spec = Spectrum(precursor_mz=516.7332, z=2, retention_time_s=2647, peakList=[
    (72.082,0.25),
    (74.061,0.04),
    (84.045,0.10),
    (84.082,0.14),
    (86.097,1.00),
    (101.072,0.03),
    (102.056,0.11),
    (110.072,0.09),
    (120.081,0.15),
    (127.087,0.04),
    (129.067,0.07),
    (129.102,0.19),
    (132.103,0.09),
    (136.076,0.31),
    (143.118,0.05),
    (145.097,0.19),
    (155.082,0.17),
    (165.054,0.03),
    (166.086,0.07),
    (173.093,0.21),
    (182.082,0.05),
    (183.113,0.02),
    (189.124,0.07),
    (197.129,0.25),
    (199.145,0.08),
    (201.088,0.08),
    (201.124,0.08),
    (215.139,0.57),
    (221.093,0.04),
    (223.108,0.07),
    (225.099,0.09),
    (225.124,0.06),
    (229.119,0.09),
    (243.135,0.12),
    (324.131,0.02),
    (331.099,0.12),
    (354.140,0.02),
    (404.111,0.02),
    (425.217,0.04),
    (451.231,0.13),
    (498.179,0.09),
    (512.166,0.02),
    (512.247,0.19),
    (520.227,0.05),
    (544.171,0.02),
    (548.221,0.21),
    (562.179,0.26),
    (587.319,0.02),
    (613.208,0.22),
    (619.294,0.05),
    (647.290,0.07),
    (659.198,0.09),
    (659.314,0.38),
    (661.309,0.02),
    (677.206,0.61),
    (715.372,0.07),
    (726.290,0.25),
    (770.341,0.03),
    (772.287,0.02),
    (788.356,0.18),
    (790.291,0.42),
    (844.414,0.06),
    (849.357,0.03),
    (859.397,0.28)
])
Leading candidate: SHEGHVYGF
Conf.: 90%
Mods: none | Elemental formula: C47H61N13O14 | Precursor mass error: +5.6 ppm | Share of listed intensity explained: 18% | Backbone bonds with an ion: 6 of 8 | Species: Homo sapiens
What each peak is:
72.08: V immonium
84.05: E-18 immonium
102.06: E immonium
110.07: H immonium
120.08: F immonium
136.08: Y immonium
166.09: y1
223.11: y2
225.10: b2
354.14: b3
520.23: a5
548.22: b5
619.29: a6
647.29: b6
849.36: b8-18

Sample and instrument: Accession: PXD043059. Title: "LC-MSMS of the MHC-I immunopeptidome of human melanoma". Derived from Homo sapiens. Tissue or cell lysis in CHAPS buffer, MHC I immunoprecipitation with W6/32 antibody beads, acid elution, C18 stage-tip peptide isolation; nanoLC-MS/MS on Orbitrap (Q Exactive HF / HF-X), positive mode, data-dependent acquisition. The sample: extract: MHC class I immunoprecipitated peptides. No digest: the peptides were measured without adding a protease.